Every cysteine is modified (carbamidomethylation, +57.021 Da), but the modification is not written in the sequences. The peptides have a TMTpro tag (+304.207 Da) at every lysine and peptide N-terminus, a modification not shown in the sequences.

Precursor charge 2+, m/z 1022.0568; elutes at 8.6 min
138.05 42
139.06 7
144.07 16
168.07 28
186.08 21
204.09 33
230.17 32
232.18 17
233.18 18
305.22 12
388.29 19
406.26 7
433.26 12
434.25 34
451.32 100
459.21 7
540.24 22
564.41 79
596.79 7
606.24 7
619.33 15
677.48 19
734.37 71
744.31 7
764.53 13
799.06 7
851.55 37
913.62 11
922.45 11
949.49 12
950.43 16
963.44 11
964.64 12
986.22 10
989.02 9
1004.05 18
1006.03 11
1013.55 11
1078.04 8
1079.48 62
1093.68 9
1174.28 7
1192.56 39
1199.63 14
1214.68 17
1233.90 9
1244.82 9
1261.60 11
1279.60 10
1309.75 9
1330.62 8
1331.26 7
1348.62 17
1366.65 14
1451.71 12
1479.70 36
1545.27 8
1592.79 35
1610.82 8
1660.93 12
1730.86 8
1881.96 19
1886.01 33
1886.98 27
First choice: EGQDSEELSSLIK
Confidence in the match: 0.99
Alternative assignments: none found
Modifications: only the fixed ones; Elemental formula: C75[13C]14H149N17[15N]4O32; Monoisotopic mass: 2042.1029 Da; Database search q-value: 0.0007; Source protein: Hormone-sensitive lipase (LIPE, Q05469); Precursor neutral mass: 2042.099 Da
Fragment matches: tag ion (305.22), a1 (406.26), b1 (434.25), y1 (451.32), int. SEEL (459.21), y2 (564.41), b3 (619.33), y3 (677.48), b4 (734.37), y4 (764.53), y5 (851.55), b6 (950.43), y6 (964.64), p-NH3^2+ (1013.55), b7 (1079.48), y7 (1093.68), b8 (1192.56), b9-H2O (1261.60), b9 (1279.60), y9 (1309.75), b10-H2O (1348.62), a11 (1451.71), b11 (1479.70), b12 (1592.79)

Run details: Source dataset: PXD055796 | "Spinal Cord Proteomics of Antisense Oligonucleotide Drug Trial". Species: Homo sapiens. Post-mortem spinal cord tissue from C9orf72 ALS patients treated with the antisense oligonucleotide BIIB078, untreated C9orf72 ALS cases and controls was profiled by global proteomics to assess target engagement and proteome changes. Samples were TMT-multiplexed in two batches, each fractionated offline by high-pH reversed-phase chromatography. The sample: run type: fraction series; material: spinal cord tissue; extract: high-pH reversed-phase peptide fraction; fraction: 54. Proteolytic enzyme: trypsin. Precursors were fragmented using HCD; instrument: Orbitrap Astral.